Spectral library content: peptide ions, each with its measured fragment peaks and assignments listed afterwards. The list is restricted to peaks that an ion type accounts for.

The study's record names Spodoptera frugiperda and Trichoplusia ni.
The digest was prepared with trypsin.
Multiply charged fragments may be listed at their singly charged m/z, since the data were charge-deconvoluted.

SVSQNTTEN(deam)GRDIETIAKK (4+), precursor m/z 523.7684
129.10  19 = y1-18
130.09  3 = y1-17
147.11  9 = y1
159.11  100 = a2
187.11  32 = b2
188.10  3 = internal SQ-28
198.09  2 = internal SQ-18
200.14  9 = internal AK
203.10  2 = internal TT
216.10  34 = internal SQ
275.21  4 = y2
346.25  8 = y3
431.19  3 = internal SQNT
837.42  17 = y15-17^2
1130.66  35 = y10
1245.68  50 = y11
1356.72  11 = y12-18
1374.72  61 = y12
1475.77  44 = y13
1576.83  33 = y14
1690.86  95 = y15
1800.92  10 = y16-18
1801.90  6 = y16-17
Assignment confidence: highly likely